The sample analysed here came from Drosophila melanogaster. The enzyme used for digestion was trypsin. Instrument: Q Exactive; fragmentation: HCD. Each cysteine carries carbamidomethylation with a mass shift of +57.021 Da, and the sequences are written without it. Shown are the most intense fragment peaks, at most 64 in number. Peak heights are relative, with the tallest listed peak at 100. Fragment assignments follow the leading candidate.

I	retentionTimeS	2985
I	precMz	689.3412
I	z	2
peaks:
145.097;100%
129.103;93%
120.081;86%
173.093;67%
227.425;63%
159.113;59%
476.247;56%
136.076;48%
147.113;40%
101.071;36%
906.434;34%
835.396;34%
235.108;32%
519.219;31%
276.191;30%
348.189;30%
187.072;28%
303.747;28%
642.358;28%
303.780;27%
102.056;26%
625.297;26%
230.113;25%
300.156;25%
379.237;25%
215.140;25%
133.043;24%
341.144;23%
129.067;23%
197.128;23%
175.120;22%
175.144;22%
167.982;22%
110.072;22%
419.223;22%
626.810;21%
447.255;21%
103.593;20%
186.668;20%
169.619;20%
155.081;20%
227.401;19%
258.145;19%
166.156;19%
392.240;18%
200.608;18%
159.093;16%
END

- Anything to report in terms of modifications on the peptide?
  No reportable modification.

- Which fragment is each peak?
  147.113	y1+
348.189	y4+
419.223	y5+
476.247	y6+
835.396	y9+
906.434	y10+
173.093	b2+
230.113	b3+
129.103	y1-H2O+
155.081	b2-H2O+
341.144	b4-H2O+
145.097	a2+
300.156	int. GEL
102.056	imm E

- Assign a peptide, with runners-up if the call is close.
  TAGELADMLGAGSGK (0.90)

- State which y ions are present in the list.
  y1, y4, y5, y6, y9 and y10.

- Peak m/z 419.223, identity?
  m/z 419.223 is labelled y5+, which refers to the last 5 residues (AGSGK), charge 1+.

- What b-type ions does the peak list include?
  b2 and b3.